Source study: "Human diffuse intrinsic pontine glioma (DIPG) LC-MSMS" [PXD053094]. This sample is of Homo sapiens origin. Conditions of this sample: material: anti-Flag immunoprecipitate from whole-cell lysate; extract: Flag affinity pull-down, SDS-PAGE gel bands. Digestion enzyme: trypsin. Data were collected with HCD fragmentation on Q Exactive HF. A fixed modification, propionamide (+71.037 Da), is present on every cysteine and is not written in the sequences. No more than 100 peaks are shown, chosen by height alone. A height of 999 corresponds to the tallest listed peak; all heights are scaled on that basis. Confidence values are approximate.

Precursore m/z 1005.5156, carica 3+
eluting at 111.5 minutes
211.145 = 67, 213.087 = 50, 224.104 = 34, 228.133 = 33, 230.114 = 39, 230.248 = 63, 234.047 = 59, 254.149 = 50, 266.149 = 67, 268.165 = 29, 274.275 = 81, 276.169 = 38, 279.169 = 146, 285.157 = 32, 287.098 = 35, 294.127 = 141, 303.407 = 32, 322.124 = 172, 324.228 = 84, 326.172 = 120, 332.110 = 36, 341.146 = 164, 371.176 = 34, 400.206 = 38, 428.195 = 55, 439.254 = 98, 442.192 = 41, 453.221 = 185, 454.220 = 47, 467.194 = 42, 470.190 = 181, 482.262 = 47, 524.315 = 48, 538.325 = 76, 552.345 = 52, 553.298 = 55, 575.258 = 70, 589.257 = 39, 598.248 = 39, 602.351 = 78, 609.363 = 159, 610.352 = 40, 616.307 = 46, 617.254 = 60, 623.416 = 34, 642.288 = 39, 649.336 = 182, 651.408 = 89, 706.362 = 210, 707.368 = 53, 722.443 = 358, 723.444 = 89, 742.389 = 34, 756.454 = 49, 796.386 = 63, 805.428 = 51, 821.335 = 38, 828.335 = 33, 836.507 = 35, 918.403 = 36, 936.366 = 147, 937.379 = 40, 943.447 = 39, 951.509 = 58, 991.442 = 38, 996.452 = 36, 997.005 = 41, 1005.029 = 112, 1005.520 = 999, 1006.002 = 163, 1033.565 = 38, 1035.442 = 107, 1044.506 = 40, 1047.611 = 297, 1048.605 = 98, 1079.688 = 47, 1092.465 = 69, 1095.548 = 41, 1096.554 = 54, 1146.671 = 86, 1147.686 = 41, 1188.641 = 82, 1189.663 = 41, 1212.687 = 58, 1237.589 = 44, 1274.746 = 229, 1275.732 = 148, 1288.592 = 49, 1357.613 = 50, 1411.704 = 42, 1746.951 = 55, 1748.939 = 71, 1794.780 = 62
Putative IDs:
- LPIIDVAPLDVGAPDQEFGFDVGPVCFL - good, 90%
Modifications: only the fixed ones
Error: +3.4 ppm
Intensity explained: 58%
Backbone bonds with an ion: 13 of 27
Neutral mass: 3013.525 Da
Residues whose order the peaks leave open: L1-P2, I4-D5, P8-D10, G12-A13, P14-D21, P24-V25, F27-L28
What each peak is:
  211.145 b2
  228.133 int(VGA)
  254.149 int(VGP)
  268.165 int(VAP)
  279.169 y2
  324.228 b3
  326.172 int(PLD)
  341.146 int(PDQ)
  371.176 int(PVC)
  428.195 int(GPVC)
  439.254 int(PIID)
  453.221 y3
  454.220 y3 iso1
  467.194 int(FGFD)
  470.190 int(PDQE)
  482.262 int(PLDVG)
  538.325 int(PIIDV)
  552.345 b5
  553.298 int(PLDVGA)
  609.363 int(PIIDVA)
  617.254 int(PDQEF)
  623.416 a6
  649.336 y5
  651.408 b6
  706.362 y6
  707.368 y6 iso1
  722.443 b7
  723.444 b7 iso1
  805.428 y7
  1005.520 precursor^3
  1047.611 b10
  1048.605 b10 iso1
  1146.671 b11
  1274.746 b13
  1794.780 y16-17